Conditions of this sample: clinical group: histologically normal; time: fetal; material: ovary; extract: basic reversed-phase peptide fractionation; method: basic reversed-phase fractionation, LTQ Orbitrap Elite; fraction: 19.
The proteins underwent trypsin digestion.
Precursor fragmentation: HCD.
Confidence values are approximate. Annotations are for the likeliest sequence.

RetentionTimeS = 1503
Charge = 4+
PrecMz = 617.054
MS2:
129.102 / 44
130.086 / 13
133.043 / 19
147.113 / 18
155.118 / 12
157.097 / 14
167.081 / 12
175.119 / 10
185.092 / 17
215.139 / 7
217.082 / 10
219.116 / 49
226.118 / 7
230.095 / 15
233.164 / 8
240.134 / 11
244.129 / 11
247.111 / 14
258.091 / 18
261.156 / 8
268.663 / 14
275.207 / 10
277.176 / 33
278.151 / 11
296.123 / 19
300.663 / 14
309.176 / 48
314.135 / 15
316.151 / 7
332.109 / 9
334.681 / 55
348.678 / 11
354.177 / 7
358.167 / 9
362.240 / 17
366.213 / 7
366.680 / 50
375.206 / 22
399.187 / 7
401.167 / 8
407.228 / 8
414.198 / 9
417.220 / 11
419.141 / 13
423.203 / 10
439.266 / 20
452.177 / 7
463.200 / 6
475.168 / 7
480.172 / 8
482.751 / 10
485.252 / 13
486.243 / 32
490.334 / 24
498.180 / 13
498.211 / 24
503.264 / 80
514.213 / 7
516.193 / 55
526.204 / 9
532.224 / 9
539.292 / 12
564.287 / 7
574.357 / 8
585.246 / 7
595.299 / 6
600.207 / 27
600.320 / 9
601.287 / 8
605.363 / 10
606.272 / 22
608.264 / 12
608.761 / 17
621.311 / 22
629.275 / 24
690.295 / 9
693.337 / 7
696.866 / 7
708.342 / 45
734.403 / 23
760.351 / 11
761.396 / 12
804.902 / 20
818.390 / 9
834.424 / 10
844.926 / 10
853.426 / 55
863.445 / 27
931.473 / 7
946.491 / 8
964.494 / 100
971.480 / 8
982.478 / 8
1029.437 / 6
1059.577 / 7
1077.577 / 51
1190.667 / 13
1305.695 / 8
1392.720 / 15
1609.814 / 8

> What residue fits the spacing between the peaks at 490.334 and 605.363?
Gap of 115.029 observed, consistent with residue mass 115.027 for aspartate (D).

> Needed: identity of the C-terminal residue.
That is lysine (K).

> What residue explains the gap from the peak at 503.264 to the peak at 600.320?
They sit 97.056 apart, and that matches proline (P) (residue mass 97.053).

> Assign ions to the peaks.
129.102 y1-H2O; 130.086 y1-NH3; 133.043 imm(C(cam)); 147.113 y1; 157.097 PS-CO internal; 167.081 PS-H2O internal; 185.092 PS internal; 215.139 IT internal; 217.082 SE internal; 219.116 a2; 226.118 QP internal; 230.095 PC(cam)-CO internal; 244.129 DK internal; 247.111 b2; 258.091 PC(cam) internal; 275.207 y2; 296.123 PSE-H2O internal; 300.663 b5++; 314.135 PSE internal; 316.151 SDI internal; 332.109 ESD internal; 362.240 y3; 375.206 b3; 401.167 PSES internal; 419.141 SESD internal; 439.266 b4-CH4SO; 475.168 TEED internal; 482.751 y8++; 485.252 b4-H2O; 486.243 b4-NH3; 490.334 y4; 503.264 b4; 516.193 PSESD internal; 539.292 y9++; 600.320 b5; 605.363 y5; 629.275 PSESDI internal; 696.866 y12++; 734.403 y6; 760.351 b6; 804.902 y14++; 853.426 y15++; 863.445 y7; 946.491 y8-H2O; 964.494 y8; 1059.577 y9-H2O; 1077.577 y9; 1190.667 y10; 1305.695 y11; 1392.720 y12

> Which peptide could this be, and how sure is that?
M(ox)VKQPC(cam)PSESDIITEEDKSKK
P(correct): 99%

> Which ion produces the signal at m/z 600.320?
It is b5 at m/z 600.320: the first 5 residues (MVKQP), charge 1+.

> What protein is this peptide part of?
PC4 and SFRS1-interacting protein (PSIP1, O75475), residues 199 to 219.

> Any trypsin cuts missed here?
Yes, 3: after K3, K18 and K20.

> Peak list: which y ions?
y1, y2, y3, y4, y5, y6, y7, y8, y9, y10, y11, y12, y14 and y15.